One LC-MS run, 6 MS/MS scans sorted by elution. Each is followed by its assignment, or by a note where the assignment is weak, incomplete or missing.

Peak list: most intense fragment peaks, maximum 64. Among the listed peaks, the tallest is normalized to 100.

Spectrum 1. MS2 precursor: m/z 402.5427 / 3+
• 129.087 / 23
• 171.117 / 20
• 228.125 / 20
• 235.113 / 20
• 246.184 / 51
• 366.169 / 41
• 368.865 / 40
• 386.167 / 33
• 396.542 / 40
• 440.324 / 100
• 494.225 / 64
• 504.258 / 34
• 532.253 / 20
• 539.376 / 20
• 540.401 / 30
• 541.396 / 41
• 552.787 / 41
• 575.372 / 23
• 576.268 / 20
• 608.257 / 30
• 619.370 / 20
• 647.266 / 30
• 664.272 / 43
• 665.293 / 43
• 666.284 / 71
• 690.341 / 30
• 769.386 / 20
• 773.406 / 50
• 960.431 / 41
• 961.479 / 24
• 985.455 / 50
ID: TPPHPSVEDVK
Reliability: 65%
What each peak is: 246.184 y2; 773.406 y7; 504.258 y9^2; 552.787 y10^2; 960.431 b9; 396.542 parent-H2O^3

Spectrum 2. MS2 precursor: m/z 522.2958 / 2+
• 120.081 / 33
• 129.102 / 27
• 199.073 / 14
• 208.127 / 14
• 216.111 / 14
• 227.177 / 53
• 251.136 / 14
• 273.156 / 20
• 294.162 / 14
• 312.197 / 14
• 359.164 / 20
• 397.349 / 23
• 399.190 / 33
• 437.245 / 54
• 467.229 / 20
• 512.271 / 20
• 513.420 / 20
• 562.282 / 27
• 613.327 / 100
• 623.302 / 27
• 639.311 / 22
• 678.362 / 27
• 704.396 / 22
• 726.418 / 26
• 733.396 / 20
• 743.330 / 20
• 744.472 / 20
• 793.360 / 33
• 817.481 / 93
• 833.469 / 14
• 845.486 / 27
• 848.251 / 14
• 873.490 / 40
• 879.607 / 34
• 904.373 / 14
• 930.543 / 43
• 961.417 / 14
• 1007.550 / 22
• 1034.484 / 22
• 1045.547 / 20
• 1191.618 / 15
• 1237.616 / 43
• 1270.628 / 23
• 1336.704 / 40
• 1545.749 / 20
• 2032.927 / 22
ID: no peptide assigned

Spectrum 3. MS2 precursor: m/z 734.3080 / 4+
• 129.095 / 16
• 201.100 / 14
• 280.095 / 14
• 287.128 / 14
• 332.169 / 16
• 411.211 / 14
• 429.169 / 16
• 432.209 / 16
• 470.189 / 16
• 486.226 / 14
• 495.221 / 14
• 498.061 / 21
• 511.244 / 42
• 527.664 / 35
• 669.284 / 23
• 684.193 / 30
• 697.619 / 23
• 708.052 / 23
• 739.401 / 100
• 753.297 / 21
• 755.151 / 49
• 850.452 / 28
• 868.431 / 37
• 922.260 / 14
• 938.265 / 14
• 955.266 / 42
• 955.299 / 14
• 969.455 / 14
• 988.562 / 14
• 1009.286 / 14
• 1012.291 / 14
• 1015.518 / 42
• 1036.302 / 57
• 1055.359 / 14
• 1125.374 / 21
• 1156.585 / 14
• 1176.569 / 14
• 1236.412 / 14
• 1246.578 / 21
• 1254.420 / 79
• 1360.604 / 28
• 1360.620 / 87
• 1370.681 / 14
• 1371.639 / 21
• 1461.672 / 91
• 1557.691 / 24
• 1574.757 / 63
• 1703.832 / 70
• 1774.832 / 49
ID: no peptide assigned

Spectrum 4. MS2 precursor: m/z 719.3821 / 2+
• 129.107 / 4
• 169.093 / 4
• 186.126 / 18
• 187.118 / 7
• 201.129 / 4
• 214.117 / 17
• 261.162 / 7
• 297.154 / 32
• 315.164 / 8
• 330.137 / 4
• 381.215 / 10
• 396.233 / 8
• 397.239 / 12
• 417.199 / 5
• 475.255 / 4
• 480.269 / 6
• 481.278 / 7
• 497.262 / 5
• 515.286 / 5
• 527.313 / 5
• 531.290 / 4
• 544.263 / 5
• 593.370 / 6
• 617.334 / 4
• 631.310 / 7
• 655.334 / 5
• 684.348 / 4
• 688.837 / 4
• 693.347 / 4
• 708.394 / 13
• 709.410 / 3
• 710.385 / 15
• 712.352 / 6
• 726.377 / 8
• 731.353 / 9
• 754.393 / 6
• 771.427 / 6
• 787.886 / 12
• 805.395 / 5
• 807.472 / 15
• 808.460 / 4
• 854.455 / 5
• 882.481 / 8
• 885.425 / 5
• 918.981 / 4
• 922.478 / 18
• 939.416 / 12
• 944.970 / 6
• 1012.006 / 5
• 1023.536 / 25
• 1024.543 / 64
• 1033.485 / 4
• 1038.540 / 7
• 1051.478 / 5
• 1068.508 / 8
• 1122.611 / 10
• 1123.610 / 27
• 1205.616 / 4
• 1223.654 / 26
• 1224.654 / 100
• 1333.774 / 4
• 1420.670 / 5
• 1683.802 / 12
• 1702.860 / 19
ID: NVTVTDVDIVFSK selected as M+1
Reliability: 90%
Modifications: none
Monoisotopic mass: 1435.7559 Da
Order taken from the database: N1-V2, I9-V10, F11-K13
What each peak is: 381.215 y3; 593.370 y5; 708.394 y6; 807.472 y7; 922.478 y8; 1023.536 y9; 1122.611 y10; 1223.654 y11; 214.117 b2; 315.164 b3; 515.286 b5; 297.154 b3-H2O; 712.352 b7-NH3; 1038.540 b10-H2O; 186.126 a2; 710.385 parent-NH3^2; 417.199 int. TVTD; 475.255 int. DIVF; 1024.543 y9 iso1; 1123.610 y10 iso1; 1224.654 y11 iso1

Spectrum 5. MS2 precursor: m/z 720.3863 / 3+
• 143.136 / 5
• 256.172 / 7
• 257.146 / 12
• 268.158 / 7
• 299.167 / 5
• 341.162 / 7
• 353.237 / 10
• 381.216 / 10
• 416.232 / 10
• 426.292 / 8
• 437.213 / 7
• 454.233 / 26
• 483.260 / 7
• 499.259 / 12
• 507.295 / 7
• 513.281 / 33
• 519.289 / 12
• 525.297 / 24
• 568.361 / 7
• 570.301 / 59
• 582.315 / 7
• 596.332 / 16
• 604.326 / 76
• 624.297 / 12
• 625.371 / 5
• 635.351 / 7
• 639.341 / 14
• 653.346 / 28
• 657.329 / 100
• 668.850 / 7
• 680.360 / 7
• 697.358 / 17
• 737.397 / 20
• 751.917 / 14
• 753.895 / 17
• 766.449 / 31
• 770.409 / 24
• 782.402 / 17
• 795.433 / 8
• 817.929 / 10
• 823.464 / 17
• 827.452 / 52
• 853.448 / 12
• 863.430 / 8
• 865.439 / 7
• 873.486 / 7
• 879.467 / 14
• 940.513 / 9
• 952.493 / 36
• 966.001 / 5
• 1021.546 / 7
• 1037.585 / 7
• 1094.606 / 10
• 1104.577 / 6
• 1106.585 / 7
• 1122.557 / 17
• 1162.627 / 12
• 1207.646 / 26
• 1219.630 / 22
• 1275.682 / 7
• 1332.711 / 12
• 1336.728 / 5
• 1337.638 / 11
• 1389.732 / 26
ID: not identified

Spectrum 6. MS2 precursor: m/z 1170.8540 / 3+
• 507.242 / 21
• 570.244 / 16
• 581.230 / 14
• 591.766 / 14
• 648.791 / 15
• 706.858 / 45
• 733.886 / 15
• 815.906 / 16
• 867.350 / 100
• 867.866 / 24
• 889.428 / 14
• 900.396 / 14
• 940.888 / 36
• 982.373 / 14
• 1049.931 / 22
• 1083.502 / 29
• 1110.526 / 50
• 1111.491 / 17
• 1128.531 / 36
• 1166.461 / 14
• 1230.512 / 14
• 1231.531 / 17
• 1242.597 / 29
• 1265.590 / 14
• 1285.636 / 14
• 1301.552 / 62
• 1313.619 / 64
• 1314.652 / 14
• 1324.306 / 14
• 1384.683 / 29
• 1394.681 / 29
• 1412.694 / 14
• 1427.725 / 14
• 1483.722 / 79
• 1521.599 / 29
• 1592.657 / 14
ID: no confident match

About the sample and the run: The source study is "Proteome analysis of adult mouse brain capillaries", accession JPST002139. Sample from Mus musculus. The study sets up a method to isolate brain capillaries from a single mouse brain for proteomic analysis of the blood-brain barrier. This deposit holds the adult mouse data: brain capillary fractions and whole brain lysates, later compared with neonatal capillary fractions. Brain capillary fractions isolated from single mouse brains and whole brain lysates; trypsin digestion with phase transfer surfactant; nanoLC on TripleTOF, information-dependent acquisition (IDA) and DIA/SWATH for quantification. Sample conditions: time: adult. Proteins were cut into peptides with trypsin. MS/MS acquired on TripleTOF 5600.